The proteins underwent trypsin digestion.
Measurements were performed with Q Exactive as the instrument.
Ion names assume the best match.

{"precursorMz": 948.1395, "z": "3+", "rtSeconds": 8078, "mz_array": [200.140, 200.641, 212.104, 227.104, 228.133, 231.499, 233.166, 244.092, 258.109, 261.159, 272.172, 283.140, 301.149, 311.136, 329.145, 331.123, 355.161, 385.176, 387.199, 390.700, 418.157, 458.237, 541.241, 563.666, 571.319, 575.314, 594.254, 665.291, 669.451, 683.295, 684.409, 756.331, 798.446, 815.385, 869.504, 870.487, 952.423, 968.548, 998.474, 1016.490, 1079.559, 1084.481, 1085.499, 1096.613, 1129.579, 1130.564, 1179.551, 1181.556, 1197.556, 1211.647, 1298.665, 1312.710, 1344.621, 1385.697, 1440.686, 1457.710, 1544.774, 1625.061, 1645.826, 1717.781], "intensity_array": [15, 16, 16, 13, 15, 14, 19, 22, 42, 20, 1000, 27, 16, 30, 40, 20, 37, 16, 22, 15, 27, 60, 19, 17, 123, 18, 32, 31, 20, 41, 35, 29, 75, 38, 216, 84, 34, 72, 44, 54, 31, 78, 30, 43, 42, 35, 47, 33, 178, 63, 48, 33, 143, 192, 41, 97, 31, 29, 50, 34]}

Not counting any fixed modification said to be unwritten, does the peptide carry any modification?
No reportable modification.

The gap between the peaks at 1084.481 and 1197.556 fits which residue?
The residue mass of leucine or isoleucine (L/I) is 113.084, which matches the gap of 113.075.

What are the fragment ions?
y2 +PR at 272.172; y3 +D at 387.199; y4 +A at 458.237; y5 +I at 571.319; y6 +I at 684.409; y7 +N at 798.446; y9 +VA at 968.548; y10 +Q at 1096.613; y11 +D at 1211.647; y12 +S at 1298.665; y13 +S at 1385.697; b3 +EAG at 258.109; b4 +A at 329.145; b8 at 683.295; b11 +WTN at 1084.481; b12 +L at 1197.556; b13 +F at 1344.621; b14 +I at 1457.710; b4-H2O at 311.136; b7-H2O at 594.254; b8-H2O at 665.291; b10-H2O at 952.423; b12-H2O at 1179.551; b14-NH3 at 1440.686; a4 at 301.149; int NL-CO at 200.140; int PE at 227.104; int NL at 228.133; int LF-CO at 233.166; int DQ at 244.092; int LF at 261.159; int SDQ at 331.123; int GAPE at 355.161; int SSDQ at 418.157; int PEGAW at 541.241

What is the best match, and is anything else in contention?
EAGAPEGAWTNLFISSDQVANIIADPR
Chance of being right: 0.99

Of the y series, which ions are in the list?
y2, y3, y4, y5, y6, y7, y9, y10, y11, y12 and y13.

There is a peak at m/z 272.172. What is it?
Ion: y2. m/z: 272.172. Corresponds to the last 2 residues (PR), charge 1+.